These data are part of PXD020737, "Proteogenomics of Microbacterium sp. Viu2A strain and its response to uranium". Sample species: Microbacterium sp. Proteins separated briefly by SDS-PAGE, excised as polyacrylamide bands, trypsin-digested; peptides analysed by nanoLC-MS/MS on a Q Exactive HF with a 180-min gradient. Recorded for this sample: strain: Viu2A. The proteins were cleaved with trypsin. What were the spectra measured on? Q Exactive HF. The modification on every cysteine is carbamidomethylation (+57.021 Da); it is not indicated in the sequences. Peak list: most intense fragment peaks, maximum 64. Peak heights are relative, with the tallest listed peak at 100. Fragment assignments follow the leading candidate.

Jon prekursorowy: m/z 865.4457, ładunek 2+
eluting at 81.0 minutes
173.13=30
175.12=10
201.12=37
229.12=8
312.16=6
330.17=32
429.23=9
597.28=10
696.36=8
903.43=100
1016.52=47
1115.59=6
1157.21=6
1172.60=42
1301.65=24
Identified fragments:
175.12,y1 +R
903.43,y8
1016.52,y9 +I
1115.59,y10 +V
1172.60,y11 +G
1301.65,y12 +E
201.12,b2 +TV
330.17,b3 +E
429.23,b4 +V
312.16,b3-H2O
597.28,b6-H2O
696.36,b7-H2O
173.13,a2
229.12,internal VE
Sequence: TVEVEGVIPVSCGIDR
Confidence: 99%
Mods: only the fixed ones | Theoretical neutral mass: 1728.8716 Da | Matched intensity: 98% | Neutral mass: 1728.877 Da